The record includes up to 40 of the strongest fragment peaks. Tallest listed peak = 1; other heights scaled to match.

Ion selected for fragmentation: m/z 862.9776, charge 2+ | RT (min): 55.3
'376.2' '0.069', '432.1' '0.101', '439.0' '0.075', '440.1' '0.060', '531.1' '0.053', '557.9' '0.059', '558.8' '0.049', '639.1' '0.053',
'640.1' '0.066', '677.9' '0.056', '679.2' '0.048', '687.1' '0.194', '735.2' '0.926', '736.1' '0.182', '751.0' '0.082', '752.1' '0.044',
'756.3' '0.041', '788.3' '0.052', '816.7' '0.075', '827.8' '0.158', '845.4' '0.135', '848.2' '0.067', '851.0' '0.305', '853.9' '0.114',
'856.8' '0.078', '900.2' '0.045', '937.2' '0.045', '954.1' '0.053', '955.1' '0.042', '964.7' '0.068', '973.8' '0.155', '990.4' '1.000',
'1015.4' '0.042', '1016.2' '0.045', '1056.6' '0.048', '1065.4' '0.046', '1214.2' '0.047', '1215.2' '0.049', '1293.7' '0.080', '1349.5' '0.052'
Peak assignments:
y(1): 376.2
y(4): 735.2
y(6): 937.2
y(10): 1293.7
b(2): 432.1
b(3): 531.1
b(6): 788.3
b(8): 990.4
b(11): 1349.5
prec-H2O²⁺: 853.9
y(4) M+1: 736.1
Rank 1: [TMT6plex]-SDVSGLSDPYVK[TMT6plex] [90%]
Formula: C71[13C]8H127N15[15N]2O25; Mass error: +0.5 ppm; Matched intensity: 54%; Precursor neutral mass: 1723.941 Da

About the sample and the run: The sample was taken from Mus musculus. Lysates acetone precipitated, reduced, alkylated, trypsin digested, TMT labelled and mixed, high pH reversed-phase fractionated into 24 concatenated fractions; nanoLC C18 on Orbitrap Fusion Lumos in SPS-MS3 mode. Digest: trypsin. Fragmentation technique: CID. Fragments were measured at unit resolution, so match them within 0.5 m/z.